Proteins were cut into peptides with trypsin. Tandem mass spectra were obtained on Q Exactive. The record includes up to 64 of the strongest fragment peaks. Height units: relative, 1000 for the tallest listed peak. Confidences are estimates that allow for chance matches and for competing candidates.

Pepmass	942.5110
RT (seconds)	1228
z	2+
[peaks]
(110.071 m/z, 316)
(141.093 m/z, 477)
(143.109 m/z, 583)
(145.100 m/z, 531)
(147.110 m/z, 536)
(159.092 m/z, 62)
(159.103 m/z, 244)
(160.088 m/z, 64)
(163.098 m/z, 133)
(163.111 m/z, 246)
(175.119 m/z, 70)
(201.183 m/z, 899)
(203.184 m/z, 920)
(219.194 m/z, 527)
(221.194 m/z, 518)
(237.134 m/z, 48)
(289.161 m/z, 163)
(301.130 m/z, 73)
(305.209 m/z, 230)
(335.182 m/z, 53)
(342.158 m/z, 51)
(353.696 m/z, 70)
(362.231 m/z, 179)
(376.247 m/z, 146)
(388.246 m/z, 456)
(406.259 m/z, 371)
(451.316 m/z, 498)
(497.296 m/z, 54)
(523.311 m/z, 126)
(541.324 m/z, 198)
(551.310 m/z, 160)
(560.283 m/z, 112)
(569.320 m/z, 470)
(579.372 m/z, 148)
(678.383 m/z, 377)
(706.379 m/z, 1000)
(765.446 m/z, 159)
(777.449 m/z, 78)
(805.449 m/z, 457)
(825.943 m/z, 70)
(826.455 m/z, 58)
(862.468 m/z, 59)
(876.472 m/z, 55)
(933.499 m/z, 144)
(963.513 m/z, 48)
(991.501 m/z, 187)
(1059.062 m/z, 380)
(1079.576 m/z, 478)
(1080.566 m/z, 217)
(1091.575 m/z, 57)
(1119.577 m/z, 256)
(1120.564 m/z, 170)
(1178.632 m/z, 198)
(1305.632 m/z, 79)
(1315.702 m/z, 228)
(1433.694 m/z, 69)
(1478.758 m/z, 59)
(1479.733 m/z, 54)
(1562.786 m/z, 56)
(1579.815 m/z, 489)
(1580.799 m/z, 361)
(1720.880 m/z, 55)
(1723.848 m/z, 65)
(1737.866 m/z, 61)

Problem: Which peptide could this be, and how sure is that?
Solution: (itraq8)-TYHVGEQWQK(itraq8)
Match confidence: high, 99%
Also possible: none close

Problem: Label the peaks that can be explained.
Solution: Imm-H (110.071), Imm-W (159.092), whole tag (305.209), b(1) (406.259), y(1) (451.316), a(2) (541.324), b(2)-H2O (551.310), b(7)++ (560.283), b(2) (569.320), y(2) (579.372), a(3) (678.383), b(3) (706.379), y(3) (765.446), a(4) (777.449), b(4) (805.449), b(5) (862.468), y(4)-NH3 (876.472), p-H2O++ (933.499), a(6) (963.513), b(6) (991.501), y(6) (1079.576), a(7) (1091.575), b(7) (1119.577), y(7) (1178.632), b(8) (1305.632), y(8) (1315.702), b(9) (1433.694), y(9) (1478.758)

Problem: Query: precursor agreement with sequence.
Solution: The deviation from the calculated m/z of 942.5148 is -4.1 ppm.

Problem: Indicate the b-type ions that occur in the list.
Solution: b1, b2, b3, b4, b5, b6, b7, b8 and b9.